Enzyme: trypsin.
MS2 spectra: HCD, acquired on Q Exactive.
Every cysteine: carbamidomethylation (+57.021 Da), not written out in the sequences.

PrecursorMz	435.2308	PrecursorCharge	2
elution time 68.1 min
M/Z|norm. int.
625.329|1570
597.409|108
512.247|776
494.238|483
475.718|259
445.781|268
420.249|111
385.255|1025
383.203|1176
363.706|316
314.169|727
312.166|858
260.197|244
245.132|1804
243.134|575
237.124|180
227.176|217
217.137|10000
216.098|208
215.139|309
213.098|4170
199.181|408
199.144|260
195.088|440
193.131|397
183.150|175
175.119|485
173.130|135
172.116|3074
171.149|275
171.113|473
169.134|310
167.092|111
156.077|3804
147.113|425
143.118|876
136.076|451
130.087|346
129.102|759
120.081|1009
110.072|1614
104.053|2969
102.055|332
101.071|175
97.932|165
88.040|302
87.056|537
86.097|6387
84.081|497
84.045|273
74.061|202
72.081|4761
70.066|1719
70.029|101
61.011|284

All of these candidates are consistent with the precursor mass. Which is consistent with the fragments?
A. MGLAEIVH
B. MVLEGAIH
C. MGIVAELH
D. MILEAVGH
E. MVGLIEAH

Selected: D, MILEAVGH. b and y ions matched to peaks: 1 for A, 1 for B, 1 for C, 7 for D and 1 for E.

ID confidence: 0.99
What each peak is:
| m/z | ion |
|---|---|
| 72.081 | immonium V |
| 84.045 | immonium E-H2O |
| 86.097 | immonium L/I |
| 102.055 | immonium E |
| 104.053 | immonium M |
| 110.072 | immonium H |
| 143.118 | int(AV-CO) |
| 156.077 | y1 |
| 171.113 | int(AV) |
| 195.088 | y2-H2O |
| 199.181 | int(IL-CO) |
| 213.098 | y2 |
| 215.139 | int(LE-CO) |
| 217.137 | a2 |
| 227.176 | int(IL) |
| 243.134 | int(LE) |
| 245.132 | b2 |
| 312.166 | y3 |
| 314.169 | int(LEA) |
| 383.203 | y4 |
| 494.238 | y5-H2O |
| 512.247 | y5 |
| 625.329 | y6 |